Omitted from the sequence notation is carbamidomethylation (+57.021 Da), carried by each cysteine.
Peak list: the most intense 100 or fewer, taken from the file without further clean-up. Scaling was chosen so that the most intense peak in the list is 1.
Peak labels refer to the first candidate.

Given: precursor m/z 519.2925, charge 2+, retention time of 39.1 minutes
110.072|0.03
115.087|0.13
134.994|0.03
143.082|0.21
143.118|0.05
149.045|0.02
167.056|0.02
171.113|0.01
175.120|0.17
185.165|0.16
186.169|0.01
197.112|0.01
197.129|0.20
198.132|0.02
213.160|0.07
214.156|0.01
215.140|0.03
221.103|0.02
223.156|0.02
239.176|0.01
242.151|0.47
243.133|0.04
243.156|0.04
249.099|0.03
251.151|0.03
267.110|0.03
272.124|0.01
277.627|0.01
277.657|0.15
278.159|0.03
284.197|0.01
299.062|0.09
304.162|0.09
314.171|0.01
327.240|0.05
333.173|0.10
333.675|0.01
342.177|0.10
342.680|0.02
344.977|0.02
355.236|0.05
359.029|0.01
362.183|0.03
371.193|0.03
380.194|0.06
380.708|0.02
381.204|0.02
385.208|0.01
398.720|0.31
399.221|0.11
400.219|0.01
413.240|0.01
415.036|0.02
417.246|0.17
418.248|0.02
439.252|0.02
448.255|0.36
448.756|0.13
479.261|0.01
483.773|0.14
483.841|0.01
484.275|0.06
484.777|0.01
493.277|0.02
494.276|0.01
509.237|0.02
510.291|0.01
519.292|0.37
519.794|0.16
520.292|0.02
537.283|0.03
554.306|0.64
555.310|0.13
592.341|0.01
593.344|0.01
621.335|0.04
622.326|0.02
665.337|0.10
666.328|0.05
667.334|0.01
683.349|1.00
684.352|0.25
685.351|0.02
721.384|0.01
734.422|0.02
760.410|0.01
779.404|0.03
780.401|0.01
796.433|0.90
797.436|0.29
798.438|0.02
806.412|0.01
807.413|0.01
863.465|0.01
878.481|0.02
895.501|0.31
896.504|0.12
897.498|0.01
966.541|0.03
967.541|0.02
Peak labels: 683.349: y5, 796.433: y6, 554.306: y4, 242.151: b3, 519.292: precursor(2+), 448.255: y7(2+), 398.720: y6(2+), 895.501: y7, 797.436: y6 M+1, 684.352: y5 M+1, 143.082: b2, 417.246: y3, 175.120: y1, 519.794: precursor(2+) M+1, 185.165: int VI-CO, 277.657: y4(2+), 483.773: y8(2+), 555.310: y4 M+1, 115.087: a2, 448.756: y7(2+) M+1, 896.504: y7 M+1, 399.221: y6(2+) M+1, 665.337: y5-H2O, 333.173: y5-H2O(2+), 342.177: y5(2+), 304.162: y2, 213.160: int VI, 380.194: int IEH, 484.275: y8(2+) M+1, 327.240: a4, 355.236: b4, 666.328: y5-NH3, 143.118: int AV-CO, 243.156: b3 M+1, 621.335: b6, 243.133: int IE, 110.072: imm. H, 966.541: y8, 537.283: y4-NH3, 779.404: y6-NH3, 267.110: int EH, 249.099: int EH-H2O, 278.159: y4(2+) M+1, 251.151: int HL, 215.140: int IE-CO, 362.183: int IEH-H2O, 418.248: y3 M+1, 798.438: y6 M+2, 342.680: y5(2+) M+1, 878.481: y7-NH3, 520.292: precursor(2+) M+2, 509.237: int EHLE, 685.351: y5 M+2, 967.541: y8 M+1, 439.252: y7-H2O(2+), 734.422: b7, 493.277: int IEHL, 223.156: int HL-CO, 593.344: a6, 171.113: int AV, 479.261: int VIEH, 333.675: y5-H2O(2+) M+1, 284.197: int AVI, 400.219: y3-NH3, 214.156: a3, 413.240: int AVIE, 667.334: y5-NH3 M+1, 863.465: b8, 484.777: y8(2+) M+2, 186.169: int VI-CO M+1, 780.401: y6-NH3 M+1, 510.291: precursor-H2O(2+)
Best match: AAVIEHLER (confident, 99%)
Mods: none
Precursor mass error: +3.8 ppm
Backbone bonds with an ion: 8 of 8
Taxon: Homo sapiens

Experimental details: Species sampled: Homo sapiens. Fragmentation method: HCD.